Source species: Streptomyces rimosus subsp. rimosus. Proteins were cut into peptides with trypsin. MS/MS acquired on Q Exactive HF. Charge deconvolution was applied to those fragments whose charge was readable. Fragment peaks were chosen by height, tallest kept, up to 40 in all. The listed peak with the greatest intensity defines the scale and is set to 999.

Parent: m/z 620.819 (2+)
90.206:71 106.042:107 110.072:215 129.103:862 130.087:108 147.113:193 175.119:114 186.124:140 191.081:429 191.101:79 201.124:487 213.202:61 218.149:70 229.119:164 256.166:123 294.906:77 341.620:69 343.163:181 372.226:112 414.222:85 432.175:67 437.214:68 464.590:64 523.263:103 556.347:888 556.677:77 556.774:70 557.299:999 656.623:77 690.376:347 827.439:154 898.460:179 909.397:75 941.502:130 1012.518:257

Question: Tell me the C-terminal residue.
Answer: Lysine, symbol K.

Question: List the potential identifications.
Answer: DINAHASEAGKK (99%)

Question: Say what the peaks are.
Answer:
110.07 H immonium
129.10 y1-H2O
130.09 y1-NH3
147.11 y1
201.12 a2
229.12 b2
343.16 b3
414.22 y8 2+
690.38 y7
827.44 y8
909.40 b9
1012.52 y10

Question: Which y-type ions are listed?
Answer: y1, y7, y8 and y10.

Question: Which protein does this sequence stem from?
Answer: Endopeptidase (SRIMR7_16780, A0ABY3Z0I3), residues 274 to 285.

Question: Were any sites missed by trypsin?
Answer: Cleavage did not occur after K11; the total is 1.

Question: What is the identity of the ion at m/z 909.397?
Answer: m/z 909.397 is identified as b9, representing the first 9 residues (DINAHASEA), charge 1+.